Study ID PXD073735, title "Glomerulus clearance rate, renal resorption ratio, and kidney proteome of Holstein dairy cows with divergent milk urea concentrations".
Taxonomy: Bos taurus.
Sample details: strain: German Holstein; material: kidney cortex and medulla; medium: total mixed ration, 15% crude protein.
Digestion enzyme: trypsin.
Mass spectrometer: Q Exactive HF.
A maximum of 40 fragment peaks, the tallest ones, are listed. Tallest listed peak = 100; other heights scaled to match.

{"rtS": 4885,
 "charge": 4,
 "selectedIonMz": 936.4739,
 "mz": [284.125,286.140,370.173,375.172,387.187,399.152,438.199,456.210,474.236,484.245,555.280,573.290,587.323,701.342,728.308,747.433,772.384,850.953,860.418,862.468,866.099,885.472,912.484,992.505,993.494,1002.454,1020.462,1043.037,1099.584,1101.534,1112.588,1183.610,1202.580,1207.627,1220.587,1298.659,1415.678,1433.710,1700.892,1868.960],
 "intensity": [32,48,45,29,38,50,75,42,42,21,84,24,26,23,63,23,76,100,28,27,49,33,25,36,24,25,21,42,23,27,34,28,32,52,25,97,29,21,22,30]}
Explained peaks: 747.433 [y7], 862.468 [y8 +D], 1112.588 [y10 +HL], 1700.892 [y16], 850.953 [y16^2], 1868.960 [y18 +PA], 992.505 [y19^2 +D], 1043.037 [y20^2 +T], 1099.584 [y21^2 +L], 1298.659 [y25^2], 866.099 [y25^3], 286.140 [b3 +[Formyl]-GSI], 387.187 [b4 +T], 573.290 [b6 +SV], 701.342 [b7 +Q], 772.384 [b8 +A], 885.472 [b9 +I], 456.210 [b5-H2O], 555.280 [b6-H2O], 284.125 [int PAD], 399.152 [int PADD]
Proposed peptide: [Formyl]-GSITSVQAIYVPADDLTDPAPATTFAHLDATTVLSR (0.40)
Precursor neutral mass: 3741.866 Da